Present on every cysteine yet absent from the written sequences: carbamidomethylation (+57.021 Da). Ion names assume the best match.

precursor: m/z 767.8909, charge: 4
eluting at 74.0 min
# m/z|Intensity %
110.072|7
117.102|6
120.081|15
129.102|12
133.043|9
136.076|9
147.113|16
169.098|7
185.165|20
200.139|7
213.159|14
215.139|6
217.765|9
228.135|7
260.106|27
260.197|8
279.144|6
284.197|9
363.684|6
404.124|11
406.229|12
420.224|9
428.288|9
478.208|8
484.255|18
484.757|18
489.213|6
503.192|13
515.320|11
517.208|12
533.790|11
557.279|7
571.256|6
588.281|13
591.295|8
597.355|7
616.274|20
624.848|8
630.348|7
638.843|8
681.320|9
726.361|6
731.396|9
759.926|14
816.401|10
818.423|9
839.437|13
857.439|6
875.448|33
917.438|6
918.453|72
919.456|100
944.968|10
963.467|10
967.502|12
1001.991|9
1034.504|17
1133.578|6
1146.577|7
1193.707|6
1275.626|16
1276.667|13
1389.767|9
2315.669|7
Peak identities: y1 +K 147.113 | y7 816.401 | y8 +F 963.467 | y9 +A 1034.504 | y10 +V 1133.578 | y17 2+ 944.968 | y18 2+ +N 1001.991 | b2 +KA 200.139 | b6 726.361 | b6 2+ 363.684 | b7 +I 839.437 | b7 2+ 420.224 | b8 +Q 967.502 | b8 2+ 484.255 | b9 2+ +V 533.790 | y1-H2O 129.102 | imm. H 110.072 | imm. F 120.081 | b8 2+ M+1 484.757
ID: KAHLM[Oxidation]EIQVNGGNVADK[GG]VAFAQGHFEK [90%]
Precursor mass error: +1.5 ppm; Intensity explained: 26%; Bonds covered: 11 of 26; Protein match: 60s ribosomal protein l3 (A0A0F7SSD0); Order not fixed by the main ion series: K1-A2, H3-E6, G11-K17, A21-E26
Looks chimeric with: VCENIPMVLCGNK/2 at m/z 767.37, with b2 260.106 | y4 478.208 | b4 503.192 | y5 591.295 | b5 616.274 | y8 918.453

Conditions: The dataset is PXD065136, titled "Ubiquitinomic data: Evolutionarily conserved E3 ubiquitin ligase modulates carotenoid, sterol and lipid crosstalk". Biological source: Phaffia rhodozyma. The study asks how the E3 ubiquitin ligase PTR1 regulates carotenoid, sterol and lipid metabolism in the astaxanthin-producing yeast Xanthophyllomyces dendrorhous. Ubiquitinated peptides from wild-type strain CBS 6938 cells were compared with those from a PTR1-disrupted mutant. Proteins were subjected to digestion with trypsin. Instrument: Q Exactive HF-X, HCD.